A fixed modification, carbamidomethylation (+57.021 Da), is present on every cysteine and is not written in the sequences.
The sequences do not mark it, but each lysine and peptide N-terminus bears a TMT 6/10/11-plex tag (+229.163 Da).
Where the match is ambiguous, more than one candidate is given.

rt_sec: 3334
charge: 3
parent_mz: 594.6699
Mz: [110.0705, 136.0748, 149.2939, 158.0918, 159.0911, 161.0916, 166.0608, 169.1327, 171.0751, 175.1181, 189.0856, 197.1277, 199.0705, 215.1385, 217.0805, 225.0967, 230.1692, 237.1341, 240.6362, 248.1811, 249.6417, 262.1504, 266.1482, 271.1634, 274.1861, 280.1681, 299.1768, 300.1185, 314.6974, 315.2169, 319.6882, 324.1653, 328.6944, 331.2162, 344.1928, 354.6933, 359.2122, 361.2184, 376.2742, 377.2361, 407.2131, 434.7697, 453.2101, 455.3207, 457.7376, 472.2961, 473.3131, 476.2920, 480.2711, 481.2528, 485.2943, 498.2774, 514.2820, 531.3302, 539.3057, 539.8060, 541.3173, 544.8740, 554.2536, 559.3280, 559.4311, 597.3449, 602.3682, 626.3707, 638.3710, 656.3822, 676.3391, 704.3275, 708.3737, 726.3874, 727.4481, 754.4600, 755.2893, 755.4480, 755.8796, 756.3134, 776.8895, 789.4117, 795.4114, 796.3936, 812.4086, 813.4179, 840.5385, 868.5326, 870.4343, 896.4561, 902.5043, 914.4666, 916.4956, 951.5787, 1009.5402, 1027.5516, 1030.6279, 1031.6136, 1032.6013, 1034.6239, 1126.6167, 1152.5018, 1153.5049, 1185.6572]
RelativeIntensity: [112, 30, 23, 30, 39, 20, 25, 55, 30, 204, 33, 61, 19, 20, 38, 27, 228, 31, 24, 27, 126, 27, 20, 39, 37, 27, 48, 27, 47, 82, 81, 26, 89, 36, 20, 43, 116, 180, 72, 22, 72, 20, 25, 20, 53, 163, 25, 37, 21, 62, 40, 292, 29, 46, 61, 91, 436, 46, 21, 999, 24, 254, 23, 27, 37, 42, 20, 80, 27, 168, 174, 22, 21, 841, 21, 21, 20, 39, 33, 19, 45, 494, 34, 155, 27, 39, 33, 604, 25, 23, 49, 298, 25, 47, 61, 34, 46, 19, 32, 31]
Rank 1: ELSPVLTSEVHSVR
Probability correct: 99%
Formula: C75[13C]4H133N20[15N]O25
Theoretical neutral mass: 1780.9886 Da
Precursor mass error: -0.4 ppm
Intensity explained: 78%
Bonds covered: 13 of 13
Measured neutral mass: 1780.988 Da
Peak identities:
175.1181  y1
274.1861  y2
361.2184  y3
498.2774  y4
249.6417  y4^2
597.3449  y5
299.1768  y5^2
726.3874  y6
813.4179  y7
407.2131  y7^2
914.4666  y8
457.7376  y8^2
1027.5516  y9
514.2820  y9^2
1126.6167  y10
359.2122  b1
472.2961  b2
559.3280  b3
656.3822  b4
755.4480  b5
868.5326  b6
1185.6572  b9
158.0918  y1-17
344.1928  y3-17
480.2711  y4-18
481.2528  y4-17
240.6362  y4-18^2
708.3737  y6-18
354.6933  y6-18^2
795.4114  y7-18
796.3936  y7-17
896.4561  y8-18
1009.5402  y9-18
541.3173  b3-18
638.3710  b4-18
331.2162  a1
531.3302  a3
840.5385  a6
161.0916  int(TS-28)
169.1327  int(PV-28)
171.0751  int(TS-18)
189.0856  int(TS)
197.1277  int(PV)
199.0705  int(SE-18)
215.1385  int(LT)
217.0805  int(SE)
225.0967  int(HS)
237.1341  int(VH)
324.1653  int(VHS)
453.2101  int(SEVH)
110.0705  H immonium
230.1692  tag ion

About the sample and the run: The study's record names Homo sapiens and Mus musculus. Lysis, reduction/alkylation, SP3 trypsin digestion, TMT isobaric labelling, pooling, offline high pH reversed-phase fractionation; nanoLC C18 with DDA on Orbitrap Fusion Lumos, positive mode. Experimental condition: method: TMT isobaric labelling, high pH reversed-phase fractionation, nanoLC-MS/MS DDA; fraction: fraction 10. Peptides were produced with trypsin as the protease. Fragment ions were generated by HCD.